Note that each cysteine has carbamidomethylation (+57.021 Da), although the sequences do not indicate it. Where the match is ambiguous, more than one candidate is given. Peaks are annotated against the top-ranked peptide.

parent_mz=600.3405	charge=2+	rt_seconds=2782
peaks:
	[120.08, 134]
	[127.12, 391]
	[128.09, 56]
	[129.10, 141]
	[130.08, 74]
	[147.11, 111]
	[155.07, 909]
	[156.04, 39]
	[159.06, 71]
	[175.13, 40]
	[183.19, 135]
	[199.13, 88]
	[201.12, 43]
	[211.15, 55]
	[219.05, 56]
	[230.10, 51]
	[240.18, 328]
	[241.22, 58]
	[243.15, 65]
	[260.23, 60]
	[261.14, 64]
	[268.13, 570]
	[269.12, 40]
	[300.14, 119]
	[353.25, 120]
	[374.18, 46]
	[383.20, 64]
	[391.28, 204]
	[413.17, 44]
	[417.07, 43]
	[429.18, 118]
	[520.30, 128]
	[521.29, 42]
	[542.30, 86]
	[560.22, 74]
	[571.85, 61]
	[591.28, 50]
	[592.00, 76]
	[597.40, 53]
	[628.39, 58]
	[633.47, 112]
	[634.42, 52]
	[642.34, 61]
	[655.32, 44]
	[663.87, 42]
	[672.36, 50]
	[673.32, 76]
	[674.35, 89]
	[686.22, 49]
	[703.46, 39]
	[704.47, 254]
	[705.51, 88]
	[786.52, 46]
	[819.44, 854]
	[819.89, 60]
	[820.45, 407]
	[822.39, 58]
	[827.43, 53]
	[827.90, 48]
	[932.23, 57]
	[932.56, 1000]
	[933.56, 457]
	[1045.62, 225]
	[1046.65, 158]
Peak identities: 147.11 is y1, 260.23 is y2, 391.28 is y3, 520.30 is y4, 633.47 is y5, 704.47 is y6, 819.44 is y7, 932.56 is y8, 1045.62 is y9, 571.85 is y10 2+, 155.07 is b2, 268.13 is b3, 129.10 is y1-H2O, 243.15 is y2-NH3, 374.18 is y3-NH3, 127.12 is a2, 240.18 is a3, 353.25 is a4, 521.29 is y4 13C, 634.42 is y5 13C, 705.51 is y6 13C, 933.56 is y8 13C, 1046.65 is y9 13C
Peptide: GPIIDAIEMLK (99%)
PTMs: none | Theoretical neutral mass: 1198.6631 Da | Intensity explained: 68% | Backbone bonds with an ion: 10 of 10 | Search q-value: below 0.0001 | Protein: Pyruvate flavodoxin/ferredoxin oxidoreductase domain protein (Nmar_0413, A9A5B0) | Residues: 532-542 | Species: Nitrosopumilus maritimus

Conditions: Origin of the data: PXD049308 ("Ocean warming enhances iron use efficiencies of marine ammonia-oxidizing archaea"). Source organism: Nitrosopumilus maritimus SCM1. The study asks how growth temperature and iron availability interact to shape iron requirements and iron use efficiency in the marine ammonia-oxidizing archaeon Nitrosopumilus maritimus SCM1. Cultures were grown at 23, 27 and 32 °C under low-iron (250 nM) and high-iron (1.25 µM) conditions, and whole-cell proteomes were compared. Conditions of this sample: strain: SCM1; material: whole cells; medium: trace metal clean medium with 1 mM ammonia. Digested with trypsin. Measurements were performed with Orbitrap Fusion as the instrument. Fragments were measured at unit resolution, so match them within 0.5 m/z.